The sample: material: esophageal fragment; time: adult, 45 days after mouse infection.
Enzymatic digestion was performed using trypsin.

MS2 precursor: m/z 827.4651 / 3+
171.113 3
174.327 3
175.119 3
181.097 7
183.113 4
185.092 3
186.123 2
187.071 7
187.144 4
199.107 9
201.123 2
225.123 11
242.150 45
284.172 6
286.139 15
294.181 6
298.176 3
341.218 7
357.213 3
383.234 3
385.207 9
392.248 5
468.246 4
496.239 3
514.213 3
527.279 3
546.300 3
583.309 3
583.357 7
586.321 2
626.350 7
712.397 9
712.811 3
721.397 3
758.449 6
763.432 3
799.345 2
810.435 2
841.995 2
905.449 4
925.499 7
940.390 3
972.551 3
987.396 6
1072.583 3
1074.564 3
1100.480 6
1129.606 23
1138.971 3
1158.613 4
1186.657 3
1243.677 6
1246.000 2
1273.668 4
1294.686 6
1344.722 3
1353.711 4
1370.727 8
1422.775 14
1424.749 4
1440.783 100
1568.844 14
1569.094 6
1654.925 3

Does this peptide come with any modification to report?
No.

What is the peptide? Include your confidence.
1. LQVGEVVTTIPTIGFNVETVVHK, 99%

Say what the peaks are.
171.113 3 int(IG)
174.327 3 ?
175.119 3 ?
181.097 7 int(PT-H2O)
183.113 4 int(VT-H2O)
185.092 3 ?
186.123 2 ?
187.071 7 int(GE)
187.144 4 ?
199.107 9 int(PT)
201.123 2 int(VT)
225.123 11 b2-NH3
242.150 45 b2
284.172 6 y2
286.139 15 int(VGE)
294.181 6 ?
298.176 3 ?
341.218 7 b3
357.213 3 ?
383.234 3 y3
385.207 9 int(VGEV)
392.248 5 ?
468.246 4 ?
496.239 3 ?
514.213 3 ?
527.279 3 b5
546.300 3 ?
583.309 3 ?
583.357 7 y5
586.321 2 ?
626.350 7 b6
712.397 9 y6
712.811 3 ?
721.397 3 ?
758.449 6 ?
763.432 3 ?
799.345 2 ?
810.435 2 ?
841.995 2 ?
905.449 4 ?
925.499 7 y8
940.390 3 ?
972.551 3 ?
987.396 6 ?
1072.583 3 y9
1074.564 3 ?
1100.480 6 ?
1129.606 23 y10
1138.971 3 ?
1158.613 4 ?
1186.657 3 ?
1243.677 6 ?
1246.000 2 ?
1273.668 4 ?
1294.686 6 ?
1344.722 3 ?
1353.711 4 ?
1370.727 8 ?
1422.775 14 y13-H2O
1424.749 4 ?
1440.783 100 y13
1568.844 14 ?
1569.094 6 ?
1654.925 3 y15

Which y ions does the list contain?
y2, y3, y5, y6, y8, y9, y10, y13 and y15.

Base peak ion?
You are looking at y13 at m/z 1440.783, which corresponds to the last 13 residues (PTIGFNVETVVHK), charge 1+.

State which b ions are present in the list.
b2, b3, b5 and b6.